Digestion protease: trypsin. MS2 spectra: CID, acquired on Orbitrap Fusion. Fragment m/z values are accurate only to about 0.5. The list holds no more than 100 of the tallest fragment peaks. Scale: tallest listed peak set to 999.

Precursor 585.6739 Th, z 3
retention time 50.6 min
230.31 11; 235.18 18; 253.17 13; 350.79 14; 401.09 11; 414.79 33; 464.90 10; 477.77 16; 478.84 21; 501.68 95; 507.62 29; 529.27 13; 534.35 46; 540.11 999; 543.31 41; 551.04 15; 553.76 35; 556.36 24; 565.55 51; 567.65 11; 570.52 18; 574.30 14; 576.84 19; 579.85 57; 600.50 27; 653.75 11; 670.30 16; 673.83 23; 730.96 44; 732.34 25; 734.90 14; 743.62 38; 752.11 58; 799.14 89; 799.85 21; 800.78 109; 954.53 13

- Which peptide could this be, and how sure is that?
  [TMT6plex]-K[TMT6plex]LQQENFRPH
How sure: 99%

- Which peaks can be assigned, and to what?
  - b3++, 414.79
- b4++, 478.84
- b8+++, 501.68
- b5++, 543.31
- y4, 556.36
- parent-H2O+++, 579.85
- b6++, 600.50
- b7++, 673.83
- b8++, 752.11
- y6, 799.14
- b9++, 800.78

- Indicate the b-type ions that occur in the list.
  b3, b4, b5, b6, b7, b8 and b9.

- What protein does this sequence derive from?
  rRNA 2'-O-methyltransferase fibrillarin (PAPYR_3237, A0ABQ8UQ75), residues 275 to 284.

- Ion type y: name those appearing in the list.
  y4 and y6.